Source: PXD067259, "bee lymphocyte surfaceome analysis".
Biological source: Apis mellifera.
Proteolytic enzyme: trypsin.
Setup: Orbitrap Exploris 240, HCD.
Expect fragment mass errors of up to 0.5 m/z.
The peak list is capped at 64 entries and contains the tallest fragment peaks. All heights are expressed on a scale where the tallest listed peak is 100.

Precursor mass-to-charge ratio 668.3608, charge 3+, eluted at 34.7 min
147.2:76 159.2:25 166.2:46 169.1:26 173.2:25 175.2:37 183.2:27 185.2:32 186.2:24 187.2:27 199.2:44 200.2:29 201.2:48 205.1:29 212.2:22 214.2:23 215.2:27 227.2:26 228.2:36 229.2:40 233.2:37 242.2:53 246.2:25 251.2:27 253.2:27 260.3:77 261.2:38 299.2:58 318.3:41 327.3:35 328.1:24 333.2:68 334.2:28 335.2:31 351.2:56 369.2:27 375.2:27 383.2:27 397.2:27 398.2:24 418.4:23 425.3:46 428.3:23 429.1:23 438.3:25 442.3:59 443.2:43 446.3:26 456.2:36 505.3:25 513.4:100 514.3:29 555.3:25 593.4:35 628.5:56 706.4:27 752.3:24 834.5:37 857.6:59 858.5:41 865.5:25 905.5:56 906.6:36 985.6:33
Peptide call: VEHGGLLQALQTQDAPVAR [confident]
Monoisotopic mass: 2002.0596 Da; Precursor mass error: +0.5 ppm; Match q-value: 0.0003; Precursor neutral mass: 2002.061 Da
Annotated peaks:
173.2	y3++
175.2	y1+
201.2	a2+
212.2	b4++
228.2	y2-H2O+
229.2	b2+
246.2	y2+
327.3	y3-H2O+
442.3	y4+
513.4	y5+
514.3	y5+ isotope
593.4	b6+
628.5	y6+
706.4	b7+
834.5	b8+
857.6	y8+
858.5	y8+ isotope
905.5	b9+
906.6	b9+ isotope
985.6	y9+